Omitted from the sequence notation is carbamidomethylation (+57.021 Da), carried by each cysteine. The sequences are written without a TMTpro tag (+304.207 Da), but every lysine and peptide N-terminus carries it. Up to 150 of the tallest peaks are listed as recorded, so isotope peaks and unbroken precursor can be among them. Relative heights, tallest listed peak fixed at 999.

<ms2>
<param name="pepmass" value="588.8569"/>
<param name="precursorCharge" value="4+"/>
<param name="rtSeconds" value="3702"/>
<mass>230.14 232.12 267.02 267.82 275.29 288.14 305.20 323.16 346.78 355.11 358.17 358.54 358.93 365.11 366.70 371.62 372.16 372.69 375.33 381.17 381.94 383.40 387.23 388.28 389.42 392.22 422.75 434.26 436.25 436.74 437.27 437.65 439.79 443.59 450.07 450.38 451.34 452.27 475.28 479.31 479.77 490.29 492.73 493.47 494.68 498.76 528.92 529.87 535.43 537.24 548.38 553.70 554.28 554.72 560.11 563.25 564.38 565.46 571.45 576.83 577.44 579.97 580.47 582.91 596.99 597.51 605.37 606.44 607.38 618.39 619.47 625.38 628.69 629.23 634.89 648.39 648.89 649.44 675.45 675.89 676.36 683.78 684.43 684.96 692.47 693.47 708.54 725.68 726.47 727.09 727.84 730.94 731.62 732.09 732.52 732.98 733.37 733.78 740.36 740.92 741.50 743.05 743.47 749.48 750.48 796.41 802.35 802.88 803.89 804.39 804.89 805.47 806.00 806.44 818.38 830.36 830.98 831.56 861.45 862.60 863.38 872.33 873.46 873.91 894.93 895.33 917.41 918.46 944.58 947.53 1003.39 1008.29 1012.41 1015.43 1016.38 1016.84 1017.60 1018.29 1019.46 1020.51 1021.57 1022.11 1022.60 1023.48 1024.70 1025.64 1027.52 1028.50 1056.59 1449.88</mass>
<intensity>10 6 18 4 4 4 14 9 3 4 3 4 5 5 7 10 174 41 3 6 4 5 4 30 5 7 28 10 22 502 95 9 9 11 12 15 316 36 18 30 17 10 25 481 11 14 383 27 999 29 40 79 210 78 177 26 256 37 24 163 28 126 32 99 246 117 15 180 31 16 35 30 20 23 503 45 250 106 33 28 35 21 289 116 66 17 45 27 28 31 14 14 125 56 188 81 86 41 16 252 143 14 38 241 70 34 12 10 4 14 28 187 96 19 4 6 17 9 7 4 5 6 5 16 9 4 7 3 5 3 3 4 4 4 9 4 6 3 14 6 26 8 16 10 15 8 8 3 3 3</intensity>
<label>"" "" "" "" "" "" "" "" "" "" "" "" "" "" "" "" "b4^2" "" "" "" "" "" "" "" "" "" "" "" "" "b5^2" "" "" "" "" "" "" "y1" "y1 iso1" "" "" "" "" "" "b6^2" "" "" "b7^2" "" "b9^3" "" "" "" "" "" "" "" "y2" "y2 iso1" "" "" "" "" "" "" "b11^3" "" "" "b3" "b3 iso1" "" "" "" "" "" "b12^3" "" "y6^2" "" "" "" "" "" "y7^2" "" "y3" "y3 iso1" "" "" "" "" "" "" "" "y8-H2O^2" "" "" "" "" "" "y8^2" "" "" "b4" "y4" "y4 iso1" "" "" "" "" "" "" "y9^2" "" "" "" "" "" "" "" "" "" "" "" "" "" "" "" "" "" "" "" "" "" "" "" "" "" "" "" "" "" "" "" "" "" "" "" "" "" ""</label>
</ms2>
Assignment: STIHELADKGQLK - very strong, 99%
Modifications: only the fixed ones
Calculated monoisotopic mass: 2351.3994 Da
Mass error: -0.4 ppm
Explained intensity: 60%
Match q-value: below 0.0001
Species: Streptomyces formicae
Observed mass: 2351.398 Da
Order not fixed by the main ion series: S1-I3, D8-K9

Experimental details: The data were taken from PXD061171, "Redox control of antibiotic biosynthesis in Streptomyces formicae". Taxonomy: Streptomyces formicae. Enzyme used for proteolysis: trypsin. Tandem mass spectra were obtained on Orbitrap Eclipse by means of CID fragmentation. MS2 resolution: low (0.5 m/z tolerance).